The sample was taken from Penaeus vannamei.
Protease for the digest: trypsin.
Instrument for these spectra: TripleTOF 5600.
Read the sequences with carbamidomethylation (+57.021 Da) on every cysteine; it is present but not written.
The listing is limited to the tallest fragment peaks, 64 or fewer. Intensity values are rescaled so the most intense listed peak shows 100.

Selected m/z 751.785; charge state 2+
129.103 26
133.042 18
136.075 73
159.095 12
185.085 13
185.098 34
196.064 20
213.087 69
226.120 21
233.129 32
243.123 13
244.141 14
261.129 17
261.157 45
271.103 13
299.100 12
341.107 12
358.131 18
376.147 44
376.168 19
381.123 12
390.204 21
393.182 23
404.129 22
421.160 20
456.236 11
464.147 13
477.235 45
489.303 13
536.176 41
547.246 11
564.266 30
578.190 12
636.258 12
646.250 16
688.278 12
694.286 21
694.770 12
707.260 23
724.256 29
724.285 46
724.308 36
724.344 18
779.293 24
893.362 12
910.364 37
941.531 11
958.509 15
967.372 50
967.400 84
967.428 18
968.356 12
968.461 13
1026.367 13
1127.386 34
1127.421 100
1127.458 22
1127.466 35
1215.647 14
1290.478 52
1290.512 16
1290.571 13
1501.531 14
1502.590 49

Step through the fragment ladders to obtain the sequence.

The neutral mass of the precursor (m/z 751.785, 2+) is 1501.555 Da.

y series, read from the C-terminus, starting from water plus a proton (19.018):
y2 261.157: +242.139 = possibly E + L/I, or K + N
y3 390.204: +129.047 = E
y4 477.235: +87.031 = S
y5 564.266: +87.031 = S
y6 724.285: +160.019 = C(+57.02)
y7 910.364: +186.079 = W
y8 967.400: +57.036 = G
y9 1127.421: +160.021 = C(+57.02)
y10 1290.478: +163.057 = Y
Gap between the last y ion and the whole peptide (MH+): 212.08 = possibly D + P

b series from the N-terminal end, starting value H+ (1.007):
b2 213.087: +212.080 = possibly D + P
b3 376.147: +163.060 = Y
b4 536.176: +160.029 = C(+57.02)
b6 779.293: +243.117 = possibly D + K, or G + W, or R + S

That gives <212.080>YCGWCSSE<242.139>; these steps do not settle the rest.

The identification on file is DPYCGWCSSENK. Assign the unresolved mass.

Gap 212.080 -> DP (212.080)
Gap 242.139 -> NK (242.138)
Total: 1501.560 Da calculated, 1501.555 Da from the precursor.

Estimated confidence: near certain, 99%
Peak labels: 129.103: y1-H2O+, 133.042: immonium C(cam), 136.075: immonium Y, 213.087: b2+, 261.157: y2+, 376.147: b3+, 381.123: int(YCG), 390.204: y3+, 464.147: int(CSSE), 477.235: y4+, 536.176: b4+, 547.246: y5-NH3+, 564.266: y5+, 694.286: y11++, 707.260: y6-NH3+, 724.285: y6+, 779.293: b6+, 893.362: y7-NH3+, 910.364: y7+, 967.400: y8+, 1127.421: y9+, 1290.478: y10+